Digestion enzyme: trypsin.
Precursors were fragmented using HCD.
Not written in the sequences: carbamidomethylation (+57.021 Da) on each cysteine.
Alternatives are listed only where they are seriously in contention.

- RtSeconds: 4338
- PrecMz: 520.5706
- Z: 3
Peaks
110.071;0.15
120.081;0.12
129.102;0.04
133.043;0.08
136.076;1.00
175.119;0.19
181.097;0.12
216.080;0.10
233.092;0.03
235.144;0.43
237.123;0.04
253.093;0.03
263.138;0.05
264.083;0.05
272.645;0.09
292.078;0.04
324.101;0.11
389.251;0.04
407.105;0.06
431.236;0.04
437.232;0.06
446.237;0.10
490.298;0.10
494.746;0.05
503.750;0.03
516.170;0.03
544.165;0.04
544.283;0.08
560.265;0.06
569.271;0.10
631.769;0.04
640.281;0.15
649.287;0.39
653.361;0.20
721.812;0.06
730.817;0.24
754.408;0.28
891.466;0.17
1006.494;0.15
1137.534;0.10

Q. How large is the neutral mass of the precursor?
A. From (m/z − 1.00728) × 3 we get 1558.690 Da.

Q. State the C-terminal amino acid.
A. R = arginine.

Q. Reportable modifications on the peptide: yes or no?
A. None.

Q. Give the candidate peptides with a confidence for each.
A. VYCMDHTYTTIR (confidence 99%)

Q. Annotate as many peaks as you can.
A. H immonium = 110.071, C(cam) immonium = 133.043, Y immonium = 136.076, y_1 = 175.119, a_2 = 235.144, DH internal = 253.093, b_2 = 263.138, CM-CO internal = 264.083, CM internal = 292.078, YC internal = 324.101, y_3 = 389.251, CMD internal = 407.105, y_7-H2O++ = 437.232, y_7++ = 446.237, y_4 = 490.298, y_8-H2O++ = 494.746, y_8++ = 503.750, CMDH internal = 544.165, y_9-H2O++ = 560.265, y_9++ = 569.271, y_10-H2O++ = 640.281, y_10++ = 649.287, y_5 = 653.361, y_11-H2O++ = 721.812, y_11++ = 730.817, y_6 = 754.408, y_7 = 891.466, y_8 = 1006.494, y_9 = 1137.534

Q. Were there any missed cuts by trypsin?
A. Zero missed sites.

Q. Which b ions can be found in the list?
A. b2.